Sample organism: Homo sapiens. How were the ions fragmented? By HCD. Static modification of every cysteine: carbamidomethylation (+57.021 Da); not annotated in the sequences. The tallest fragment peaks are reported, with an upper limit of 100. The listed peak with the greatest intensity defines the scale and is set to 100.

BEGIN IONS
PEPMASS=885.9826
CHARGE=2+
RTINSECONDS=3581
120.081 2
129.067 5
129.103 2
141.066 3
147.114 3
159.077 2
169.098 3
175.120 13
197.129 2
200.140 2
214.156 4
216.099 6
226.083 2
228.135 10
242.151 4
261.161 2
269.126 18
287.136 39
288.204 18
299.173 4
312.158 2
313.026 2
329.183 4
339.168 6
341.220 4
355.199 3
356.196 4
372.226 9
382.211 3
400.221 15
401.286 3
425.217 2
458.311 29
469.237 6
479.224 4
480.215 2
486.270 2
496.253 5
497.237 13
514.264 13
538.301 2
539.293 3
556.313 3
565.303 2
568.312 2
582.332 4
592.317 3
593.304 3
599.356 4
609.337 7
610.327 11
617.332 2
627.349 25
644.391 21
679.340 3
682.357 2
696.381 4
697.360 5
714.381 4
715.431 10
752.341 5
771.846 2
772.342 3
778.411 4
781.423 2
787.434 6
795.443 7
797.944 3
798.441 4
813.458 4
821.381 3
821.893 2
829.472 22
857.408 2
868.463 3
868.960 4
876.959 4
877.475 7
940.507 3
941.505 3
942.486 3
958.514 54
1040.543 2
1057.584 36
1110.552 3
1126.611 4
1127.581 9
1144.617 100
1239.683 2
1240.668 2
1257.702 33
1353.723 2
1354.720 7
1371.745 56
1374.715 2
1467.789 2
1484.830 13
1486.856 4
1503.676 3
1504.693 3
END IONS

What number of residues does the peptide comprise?
Length: 16 residues.

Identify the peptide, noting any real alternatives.
ASQINLSVENAWGILR (very strong, 99%)

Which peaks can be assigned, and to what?
1144.617 = y10 | 1371.745 = y12 | 958.514 = y8 | 287.136 = b3 | 1057.584 = y9 | 1257.702 = y11 | 458.311 = y4 | 627.349 = b6 | 829.472 = y7 | 644.391 = y5 | 269.126 = b3-H2O | 288.204 = y2 | 400.221 = b4 | 514.264 = b5 | 1484.830 = y13 | 497.237 = b5-NH3 | 175.120 = y1 | 610.327 = b6-NH3 | 228.135 = int IN | 715.431 = y6 | 1127.581 = b11 | 372.226 = a4 | 1354.720 = y12-NH3 | 609.337 = b6-H2O | 795.443 = b8-H2O | 877.475 = p-NH3^2 | 216.099 = int SQ | 697.360 = b7-NH3 | 496.253 = b5-H2O | 1126.611 = y10-H2O | 356.196 = int QIN | 714.381 = b7 | 813.458 = b8 | 798.441 = y14-NH3^2 | 329.183 = int SQI | 214.156 = int QI-CO | 242.151 = int QI | 341.220 = int INL | 599.356 = a6 | 401.286 = y3 | 797.944 = y14-H2O^2 | 382.211 = b4-H2O | 1110.552 = b11-NH3 | 141.066 = b2-H2O | 942.486 = b9 | 940.507 = y8-H2O | 200.140 = int IN-CO | 1239.683 = y11-H2O | 159.077 = b2 | 1353.723 = y12-H2O | 1240.668 = y11-NH3 | 486.270 = a5 | 1467.789 = y13-NH3

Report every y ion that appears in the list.
y1, y2, y3, y4, y5, y6, y7, y8, y9, y10, y11, y12 and y13.

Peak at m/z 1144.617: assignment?
The ion y10 gives the peak at m/z 1144.617; it corresponds to the last 10 residues (SVENAWGILR), charge 1+.